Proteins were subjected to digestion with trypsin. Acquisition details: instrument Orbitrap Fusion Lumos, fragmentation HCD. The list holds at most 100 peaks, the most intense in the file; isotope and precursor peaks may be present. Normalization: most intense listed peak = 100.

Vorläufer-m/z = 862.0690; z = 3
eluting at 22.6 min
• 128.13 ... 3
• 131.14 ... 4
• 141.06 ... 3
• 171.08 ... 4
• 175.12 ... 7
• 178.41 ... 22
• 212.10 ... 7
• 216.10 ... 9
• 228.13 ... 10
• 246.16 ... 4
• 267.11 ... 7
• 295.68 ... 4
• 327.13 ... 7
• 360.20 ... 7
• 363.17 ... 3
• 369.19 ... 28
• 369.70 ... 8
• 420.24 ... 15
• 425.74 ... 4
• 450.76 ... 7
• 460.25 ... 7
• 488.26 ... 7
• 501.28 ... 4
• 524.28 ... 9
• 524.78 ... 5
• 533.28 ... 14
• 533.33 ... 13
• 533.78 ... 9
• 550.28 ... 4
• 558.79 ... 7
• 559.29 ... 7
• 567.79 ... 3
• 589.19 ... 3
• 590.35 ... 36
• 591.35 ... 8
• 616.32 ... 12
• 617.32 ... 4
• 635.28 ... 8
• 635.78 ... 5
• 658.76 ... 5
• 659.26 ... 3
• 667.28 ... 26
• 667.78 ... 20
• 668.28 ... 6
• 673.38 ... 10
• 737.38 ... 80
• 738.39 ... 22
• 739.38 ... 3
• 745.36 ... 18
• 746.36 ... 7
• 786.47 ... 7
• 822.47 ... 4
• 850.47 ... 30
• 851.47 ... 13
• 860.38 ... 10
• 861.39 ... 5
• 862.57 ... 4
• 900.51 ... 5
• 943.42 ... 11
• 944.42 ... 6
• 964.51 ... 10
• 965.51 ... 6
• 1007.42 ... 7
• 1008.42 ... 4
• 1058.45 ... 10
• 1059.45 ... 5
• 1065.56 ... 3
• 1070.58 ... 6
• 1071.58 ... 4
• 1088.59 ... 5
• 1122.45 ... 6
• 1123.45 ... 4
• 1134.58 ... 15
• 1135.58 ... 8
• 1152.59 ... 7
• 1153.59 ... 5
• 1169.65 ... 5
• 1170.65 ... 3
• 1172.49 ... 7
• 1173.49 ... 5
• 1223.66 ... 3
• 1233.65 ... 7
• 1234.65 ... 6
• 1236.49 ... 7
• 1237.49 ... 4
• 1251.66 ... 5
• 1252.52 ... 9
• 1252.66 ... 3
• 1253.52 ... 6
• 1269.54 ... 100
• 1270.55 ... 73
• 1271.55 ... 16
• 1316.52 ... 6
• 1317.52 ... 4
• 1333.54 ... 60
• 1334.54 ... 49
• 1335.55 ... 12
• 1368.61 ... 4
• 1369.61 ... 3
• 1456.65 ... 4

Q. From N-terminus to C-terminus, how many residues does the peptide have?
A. Residue count: 20.

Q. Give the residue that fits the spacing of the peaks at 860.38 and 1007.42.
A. The residue matching the gap of 147.04 is methionine (M) with oxidation, residue mass 147.04.

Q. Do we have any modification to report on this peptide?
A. Yes, record a TMTpro tag on the N-terminus, oxidation on M4 and oxidation on M13.

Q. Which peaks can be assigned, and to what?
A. 128.13 [reporter ion]; 131.14 [reporter ion]; 175.12 [y1]; 212.10 [int PN]; 216.10 [int NT]; 228.13 [int LN]; 246.16 [y2]; 327.13 [int PND]; 360.20 [y3]; 420.24 [b1]; 488.26 [y4]; 533.33 [b2]; 589.19 [int PNDM[+15.9949]D]; 590.35 [b3]; 591.35 [b3 iso1]; 616.32 [y5]; 617.32 [y5 iso1]; 635.28 [y11-CH4SO(2+)]; 635.78 [y11-CH4SO(2+) iso1]; 658.76 [y11-NH3(2+)]; 659.26 [y11-NH3(2+) iso1]; 667.28 [y11(2+)]; 667.78 [y11(2+) iso1]; 668.28 [y11(2+) iso2]; 673.38 [b4-CH4SO]; 737.38 [b4]; 738.39 [b4 iso1]; 739.38 [b4 iso2]; 745.36 [y6]; 746.36 [y6 iso1]; 786.47 [b5-CH4SO]; 822.47 [a5]; 850.47 [b5]; 851.47 [b5 iso1]; 860.38 [y7]; 861.39 [y7 iso1]; 900.51 [b6-CH4SO]; 943.42 [y8-CH4SO]; 944.42 [y8-CH4SO iso1]; 964.51 [b6]; 965.51 [b6 iso1]; 1007.42 [y8]; 1008.42 [y8 iso1]; 1058.45 [y9-CH4SO]; 1059.45 [y9-CH4SO iso1]; 1065.56 [b7]; 1088.59 [b8-CH4SO]; 1122.45 [y9]; 1123.45 [y9 iso1]; 1134.58 [b8-H2O]; 1135.58 [b8-H2O iso1]; 1152.59 [b8]; 1153.59 [b8 iso1]; 1172.49 [y10-CH4SO]; 1173.49 [y10-CH4SO iso1]; 1223.66 [a9]; 1233.65 [b9-H2O]; 1234.65 [b9-H2O iso1]; 1236.49 [y10]; 1237.49 [y10 iso1]; 1251.66 [b9]; 1252.66 [b9 iso1]; 1269.54 [y11-CH4SO]; 1270.55 [y11-CH4SO iso1]; 1271.55 [y11-CH4SO iso2]; 1316.52 [y11-NH3]; 1317.52 [y11-NH3 iso1]; 1333.54 [y11]; 1334.54 [y11 iso1]; 1335.55 [y11 iso2]; 1368.61 [y12-CH4SO]; 1369.61 [y12-CH4SO iso1]

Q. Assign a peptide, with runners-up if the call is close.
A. [+304.2071]-DIGM[+15.9949]LNTSVPNDM[+15.9949]DEQQNAR
Probability correct: 0.99
Could also be: -

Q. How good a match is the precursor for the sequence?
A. From the calculated m/z, 862.0695, an error of -0.5 ppm follows.

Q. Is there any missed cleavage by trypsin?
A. There are none.

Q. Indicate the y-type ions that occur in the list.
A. y1, y2, y3, y4, y5, y6, y7, y8, y9, y10 and y11.